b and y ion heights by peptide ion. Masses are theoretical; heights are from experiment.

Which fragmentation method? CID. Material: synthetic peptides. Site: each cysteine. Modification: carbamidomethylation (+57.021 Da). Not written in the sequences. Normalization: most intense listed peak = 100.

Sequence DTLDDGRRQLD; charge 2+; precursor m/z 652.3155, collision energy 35
	ion 594.802: 100 (y10^2+)
	ion 372.709: 91 (y6^2+)
	ion 430.223: 77 (y7^2+)
	ion 585.797: 25 (b10^2+)
	ion 529.255: 12 (b9^2+)
	ion 744.411: 7 (y6)
	ion 487.736: 6 (y8^2+)
	ion 531.289: 3 (y4)
	ion 560.220: 3 (b5)
	ion 544.278: 3 (y9^2+)
	ion 773.342: 2 (b7)
	ion 445.193: 1 (b4)
	ion 617.241: 1 (b6)
	ion 247.129: 1 (y2)
	ion 859.438: 1 (y7)
	ion 344.198: 1 (y5^2+)
	ion 465.225: 1 (b8^2+)
	ion 929.444: 1 (b8)
	ion 217.082: 1 (b2)
	ion 375.187: 1 (y3)
	ion 330.166: 1 (b3)
	ion 687.390: 1 (y5)
	ion 974.465: 1 (y8)
	ion 1057.502: 1 (b9)
	ion 387.175: 1 (b7^2+)

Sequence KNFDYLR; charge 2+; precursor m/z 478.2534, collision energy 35
	ion 827.405: 100 (y6)
	ion 713.362: 16 (y5)
	ion 451.266: 16 (y3)
	ion 505.241: 9 (b4)
	ion 357.184: 8 (y5^2+)
	ion 566.293: 6 (y4)
	ion 175.119: 5 (y1)
	ion 414.206: 3 (y6^2+)
	ion 781.388: 2 (b6)
	ion 288.203: 2 (y2)
	ion 243.145: 1 (b2)
	ion 668.304: 1 (b5)
	ion 390.214: 1 (b3)
	ion 391.198: 1 (b6^2+)

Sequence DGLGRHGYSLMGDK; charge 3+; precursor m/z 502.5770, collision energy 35
	ion 610.796: 100 (y11^2+)
	ion 622.796: 30 (b12^2+)
	ion 650.318: 26 (y6)
	ion 667.338: 25 (y12^2+)
	ion 680.309: 19 (b13^2+)
	ion 318.664: 13 (b6^2+)
	ion 319.161: 13 (y3)
	ion 428.707: 13 (b8^2+)
	ion 450.202: 12 (y4)
	ion 870.403: 11 (y8)
	ion 472.223: 11 (b9^2+)
	ion 347.175: 10 (b7^2+)
	ion 563.286: 10 (y5)
	ion 594.285: 8 (b11^2+)
	ion 636.321: 8 (b6)
	ion 695.848: 6 (y13^2+)
	ion 528.765: 6 (b10^2+)
	ion 582.285: 5 (y10^2+)
	ion 813.381: 5 (y7)
	ion 407.194: 4 (y7^2+)
	ion 262.140: 4 (y2)
	ion 286.140: 4 (b3)
	ion 693.343: 3 (b7)
	ion 435.705: 3 (y8^2+)
	ion 173.056: 2 (b2)
	ion 147.113: 2 (y1)
	ion 856.406: 2 (b8)
	ion 343.161: 1 (b4)
	ion 282.147: 1 (y5^2+)
	ion 225.604: 1 (y4^2+)
	ion 1007.461: 1 (y9)
	ion 1056.522: 1 (b10)
	ion 943.438: 1 (b9)
	ion 325.663: 1 (y6^2+)
	ion 499.262: 1 (b5)
	ion 1244.584: 1 (b12)
	ion 250.135: 1 (b5^2+)
	ion 1187.563: 1 (b11)
	ion 160.084: 1 (y3^2+)

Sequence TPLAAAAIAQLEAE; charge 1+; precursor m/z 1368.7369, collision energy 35
	ion 1221.684: 100 (b13)
	ion 1150.647: 78 (b12)
	ion 1021.604: 76 (b11)
	ion 908.520: 34 (b10)
	ion 709.424: 29 (b8)
	ion 780.461: 22 (b9)
	ion 596.340: 10 (b7)
	ion 986.515: 2 (y10)
	ion 525.303: 2 (b6)
	ion 844.441: 2 (y8)
	ion 773.404: 2 (y7)
	ion 1267.689: 2 (y13)
	ion 915.478: 1 (y9)
	ion 1057.552: 1 (y11)
	ion 454.266: 1 (b5)
	ion 1170.636: 1 (y12)
	ion 660.320: 1 (y6)
	ion 589.283: 1 (y5)
	ion 461.224: 1 (y4)

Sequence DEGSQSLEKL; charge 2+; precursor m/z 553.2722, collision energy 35
	ion 861.468: 100 (y8)
	ion 846.348: 89 (b8)
	ion 487.725: 44 (b9^2+)
	ion 260.197: 37 (y2)
	ion 974.443: 34 (b9)
	ion 717.305: 33 (b7)
	ion 717.414: 33 (y6)
	ion 245.077: 32 (b2)
	ion 389.130: 29 (b4)
	ion 389.239: 29 (y3)
	ion 589.356: 27 (y5)
	ion 517.189: 15 (b5)
	ion 804.446: 11 (y7)
	ion 502.324: 10 (y4)
	ion 302.098: 7 (b3)
	ion 604.221: 6 (b6)
	ion 431.237: 6 (y8^2+)
	ion 495.759: 5 (y9^2+)
	ion 295.181: 1 (y5^2+)
	ion 359.211: 1 (y6^2+)
	ion 990.510: 1 (y9)

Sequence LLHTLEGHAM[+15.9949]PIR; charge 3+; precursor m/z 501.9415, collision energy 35
	ion 639.325: 100 (y11^2+)
	ion 570.795: 91 (y10^2+)
	ion 399.208: 80 (y7^2+)
	ion 695.867: 52 (y12^2+)
	ion 364.234: 29 (b3)
	ion 520.271: 28 (y9^2+)
	ion 486.767: 21 (b9^2+)
	ion 603.328: 18 (y5)
	ion 707.409: 17 (b6)
	ion 385.256: 17 (y3)
	ion 451.248: 16 (b8^2+)
	ion 465.282: 12 (b4)
	ion 227.175: 11 (b2)
	ion 532.291: 10 (y4)
	ion 665.353: 6 (b12^2+)
	ion 560.284: 6 (b10^2+)
	ion 302.168: 5 (y5^2+)
	ion 370.697: 5 (y6^2+)
	ion 175.119: 4 (y1)
	ion 740.387: 4 (y6)
	ion 608.811: 4 (b11^2+)
	ion 578.366: 4 (b5)
	ion 288.203: 4 (y2)
	ion 354.208: 3 (b6^2+)
	ion 797.409: 3 (y7)
	ion 764.430: 2 (b7)
	ion 926.451: 2 (y8)
	ion 1039.535: 2 (y9)
	ion 901.489: 2 (b8)
	ion 233.145: 1 (b4^2+)
	ion 1140.583: 1 (y10)
	ion 193.132: 1 (y3^2+)
	ion 1119.562: 1 (b10)
	ion 144.605: 1 (y2^2+)
	ion 972.526: 1 (b9)

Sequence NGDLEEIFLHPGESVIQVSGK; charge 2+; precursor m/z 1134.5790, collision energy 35
	ion 1100.595: 100 (y11)
	ion 1168.563: 44 (b10)
	ion 1237.654: 37 (y12)
	ion 1497.806: 26 (y14)
	ion 991.533: 18 (y18^2+)
	ion 1350.738: 16 (y13)
	ion 1003.542: 13 (y10)
	ion 1750.865: 12 (b16)
	ion 1977.992: 11 (b18)
	ion 1031.504: 9 (b9)
	ion 1610.890: 8 (y15)
	ion 918.420: 7 (b8)
	ion 631.377: 6 (y6)
	ion 1049.047: 6 (y19^2+)
	ion 1878.923: 6 (b17)
	ion 870.470: 6 (y16^2+)
	ion 1637.781: 5 (b15)
	ion 1451.680: 5 (b13)
	ion 934.991: 5 (y17^2+)
	ion 771.352: 4 (b7)
	ion 1077.557: 4 (y20^2+)
	ion 633.312: 4 (b11^2+)
	ion 726.344: 4 (b13^2+)
	ion 817.478: 4 (y8)
	ion 1739.933: 3 (y16)
	ion 658.268: 3 (b6)
	ion 518.293: 3 (y5)
	ion 1868.975: 2 (y17)
	ion 946.520: 2 (y9)
	ion 805.949: 2 (y15^2+)
	ion 1322.638: 2 (b12)
	ion 749.407: 2 (y14^2+)
	ion 1265.616: 1 (b11)
	ion 390.235: 1 (y4)
	ion 1538.712: 1 (b14)
	ion 819.394: 1 (b15^2+)
	ion 502.275: 1 (y10^2+)
	ion 875.936: 1 (b16^2+)
	ion 529.225: 1 (b5)
	ion 730.446: 1 (y7)
	ion 619.330: 1 (y12^2+)
	ion 400.183: 1 (b4)

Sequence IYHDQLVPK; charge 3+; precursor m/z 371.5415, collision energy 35
	ion 244.166: 100 (y2)
	ion 343.234: 73 (y3)
	ion 418.735: 57 (y7^2+)
	ion 456.318: 38 (y4)
	ion 265.124: 34 (b4^2+)
	ion 657.299: 27 (b5)
	ion 770.383: 24 (b6)
	ion 385.695: 21 (b6^2+)
	ion 329.153: 21 (b5^2+)
	ion 529.241: 18 (b4)
	ion 350.205: 14 (y6^2+)
	ion 435.229: 14 (b7^2+)
	ion 147.113: 13 (y1)
	ion 699.404: 12 (y6)
	ion 292.692: 12 (y5^2+)
	ion 500.267: 12 (y8^2+)
	ion 483.756: 11 (b8^2+)
	ion 414.214: 11 (b3)
	ion 584.377: 10 (y5)
	ion 869.452: 5 (b7)
	ion 228.663: 5 (y4^2+)
	ion 277.155: 4 (b2)
	ion 172.121: 3 (y3^2+)
	ion 207.610: 2 (b3^2+)
	ion 122.586: 1 (y2^2+)
	ion 836.462: 1 (y7)

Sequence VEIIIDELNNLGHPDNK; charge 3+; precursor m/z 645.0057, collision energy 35
	ion 852.949: 100 (y15^2+)
	ion 796.407: 45 (y14^2+)
	ion 739.865: 20 (y13^2+)
	ion 683.323: 19 (y12^2+)
	ion 683.397: 19 (b6)
	ion 229.118: 12 (b2)
	ion 917.471: 8 (y16^2+)
	ion 342.202: 7 (b3)
	ion 455.286: 6 (b4)
	ion 568.370: 5 (b5)
	ion 836.931: 4 (b15^2+)
	ion 625.810: 4 (y11^2+)
	ion 473.235: 3 (y4)
	ion 504.746: 3 (y9^2+)
	ion 261.156: 2 (y2)
	ion 561.289: 2 (y10^2+)
	ion 610.294: 1 (y5)
	ion 812.440: 1 (b7)
	ion 894.443: 1 (y8)
	ion 780.400: 1 (y7)
	ion 667.316: 1 (y6)
	ion 730.891: 1 (b13^2+)
	ion 925.524: 1 (b8)
	ion 447.725: 1 (y8^2+)
	ion 779.417: 1 (b14^2+)
	ion 376.183: 1 (y3)
	ion 334.162: 1 (y6^2+)
	ion 390.704: 1 (y7^2+)
	ion 1039.567: 1 (b9)
	ion 1266.694: 1 (b11)
	ion 1008.486: 1 (y9)
	ion 1121.570: 1 (y10)
	ion 1153.610: 1 (b10)
	ion 237.121: 1 (y4^2+)
	ion 1460.774: 1 (b13)
	ion 1250.612: 1 (y11)
	ion 1323.715: 1 (b12)
	ion 1365.639: 1 (y12)

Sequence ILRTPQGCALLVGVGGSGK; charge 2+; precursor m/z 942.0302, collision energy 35
	ion 1322.761: 100 (b12)
	ion 561.299: 69 (y7)
	ion 1223.693: 52 (b11)
	ion 1478.851: 40 (b14)
	ion 660.367: 37 (y8)
	ion 1110.609: 34 (b10)
	ion 773.452: 32 (y9)
	ion 405.209: 30 (y5)
	ion 868.977: 21 (b18^2+)
	ion 1379.783: 15 (b13)
	ion 828.946: 15 (y17^2+)
	ion 1399.736: 14 (y15)
	ion 886.536: 12 (y10)
	ion 1535.873: 12 (b15)
	ion 709.436: 12 (b6)
	ion 926.488: 12 (b8)
	ion 1174.625: 11 (y13)
	ion 997.525: 11 (b9)
	ion 661.884: 10 (b12^2+)
	ion 504.278: 10 (y6)
	ion 1592.894: 9 (b16)
	ion 612.350: 8 (b11^2+)
	ion 1500.784: 8 (y16)
	ion 690.395: 6 (b13^2+)
	ion 484.324: 6 (b4)
	ion 348.188: 6 (y4)
	ion 555.808: 5 (b10^2+)
	ion 1679.926: 5 (b17)
	ion 885.488: 5 (y18^2+)
	ion 383.277: 5 (b3)
	ion 840.467: 5 (b17^2+)
	ion 957.573: 4 (y11)
	ion 700.372: 4 (y15^2+)
	ion 766.457: 4 (b7)
	ion 1736.948: 4 (b18)
	ion 291.166: 4 (y3)
	ion 796.951: 4 (b16^2+)
	ion 499.266: 3 (b9^2+)
	ion 387.229: 3 (y9^2+)
	ion 768.440: 3 (b15^2+)
	ion 1117.603: 3 (y12)
	ion 739.929: 3 (b14^2+)
	ion 1302.683: 2 (y14)
	ion 559.305: 2 (y12^2+)
	ion 479.290: 1 (y11^2+)
	ion 581.377: 1 (b5)
	ion 651.845: 1 (y14^2+)
	ion 1656.885: 1 (y17)

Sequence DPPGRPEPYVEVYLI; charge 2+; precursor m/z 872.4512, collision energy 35
	ion 806.904: 100 (b14^2+)
	ion 750.362: 55 (b13^2+)
	ion 668.830: 15 (b12^2+)
	ion 1336.653: 11 (b12)
	ion 814.938: 7 (y14^2+)
	ion 749.358: 6 (b7)
	ion 1108.542: 5 (b10)
	ion 619.296: 4 (b11^2+)
	ion 1499.717: 4 (b13)
	ion 766.411: 3 (y13^2+)
	ion 1237.585: 3 (b11)
	ion 408.249: 3 (y3)
	ion 1221.640: 2 (y10)
	ion 995.545: 2 (y8)
	ion 636.360: 2 (y5)
	ion 1009.474: 2 (b9)
	ion 735.429: 1 (y6)
	ion 505.241: 1 (b9^2+)
	ion 507.318: 1 (y4)
	ion 523.262: 1 (b5)
	ion 620.315: 1 (b6)
	ion 1531.816: 1 (y13)
	ion 846.410: 1 (b8)
	ion 554.775: 1 (b10^2+)
	ion 1124.587: 1 (y9)
	ion 898.492: 1 (y7)
	ion 1434.763: 1 (y12)
	ion 245.186: 1 (y2)
	ion 1377.741: 1 (y11)
	ion 1612.801: 1 (b14)
	ion 367.161: 1 (b4)
	ion 310.140: 1 (b3)
	ion 717.885: 1 (y12^2+)
	ion 1628.868: 1 (y14)

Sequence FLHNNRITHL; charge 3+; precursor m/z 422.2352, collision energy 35
	ion 502.773: 100 (y8^2+)
	ion 567.302: 36 (b9^2+)
	ion 559.315: 31 (y9^2+)
	ion 434.243: 26 (y7^2+)
	ion 261.160: 12 (b2)
	ion 398.219: 6 (b3)
	ion 498.772: 4 (b8^2+)
	ion 132.102: 3 (y1)
	ion 269.161: 3 (y2)
	ion 867.480: 2 (y7)
	ion 391.706: 2 (b6^2+)
	ion 483.293: 2 (y4)
	ion 753.437: 1 (y6)
	ion 448.248: 1 (b7^2+)
	ion 320.200: 1 (y5^2+)
	ion 996.537: 1 (b8)
	ion 512.262: 1 (b4)
	ion 895.490: 1 (b7)
	ion 626.305: 1 (b5)
	ion 242.150: 1 (y4^2+)
	ion 639.394: 1 (y5)
	ion 185.608: 1 (y3^2+)
	ion 782.406: 1 (b6)
	ion 199.613: 1 (b3^2+)
	ion 256.634: 1 (b4^2+)
	ion 1004.538: 1 (y8)